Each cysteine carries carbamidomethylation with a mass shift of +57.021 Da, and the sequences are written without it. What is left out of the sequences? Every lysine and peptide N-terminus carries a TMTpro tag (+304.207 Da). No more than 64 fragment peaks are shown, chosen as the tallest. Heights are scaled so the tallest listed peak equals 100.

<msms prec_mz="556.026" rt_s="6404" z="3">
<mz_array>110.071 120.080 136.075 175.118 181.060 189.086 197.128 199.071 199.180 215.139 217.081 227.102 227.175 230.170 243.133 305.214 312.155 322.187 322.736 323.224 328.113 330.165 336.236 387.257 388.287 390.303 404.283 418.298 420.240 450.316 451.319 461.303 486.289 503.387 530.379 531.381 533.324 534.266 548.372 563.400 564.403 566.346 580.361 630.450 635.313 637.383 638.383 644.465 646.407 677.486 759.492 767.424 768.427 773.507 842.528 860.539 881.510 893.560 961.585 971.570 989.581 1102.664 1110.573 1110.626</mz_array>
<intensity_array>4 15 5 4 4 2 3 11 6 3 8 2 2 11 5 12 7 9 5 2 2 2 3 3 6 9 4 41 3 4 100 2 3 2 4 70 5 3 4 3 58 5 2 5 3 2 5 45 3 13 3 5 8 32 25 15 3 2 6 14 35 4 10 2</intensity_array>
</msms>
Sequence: IILESELIK, probability 0.99
Modified residues: only the fixed ones
Monoisotopic mass: 1665.0574 Da
Matched intensity: 76%
Backbone bonds with an ion: 8 of 8
Protein match: tRNA (32-2'-O)-methyltransferase regulator THADA (Thada, A8C756)
Protein positions: 1485-1493
Precursor neutral mass: 1665.056 Da
Order not fixed by the main ion series: none
Peak annotations: 451.319 y1 | 531.381 b2 | 564.403 y2 | 644.465 b3 | 418.298 b1 | 989.581 b6 | 773.507 b4 | 842.528 b5-H2O | 860.539 b5 | 971.570 b6-H2O | 677.486 y3 | 305.214 cleaved tag | 199.071 int ES-H2O | 390.303 a1 | 217.081 int ES | 312.155 int LES-H2O | 961.585 a6 | 199.180 int IL-CO | 243.133 int LE | 1102.664 b7 | 215.139 int LE-CO | 189.086 int ES-CO | 227.175 int IL | 893.560 y5 | 503.387 a2 | 330.165 int LES

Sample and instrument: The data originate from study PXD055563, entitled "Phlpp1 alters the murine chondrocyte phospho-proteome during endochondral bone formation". Sample species: Mus musculus. Recorded for this sample: material: chondrocytes; extract: total protein (unenriched); fraction: 10. The proteins were cleaved with trypsin. These spectra were measured on Orbitrap Fusion Lumos.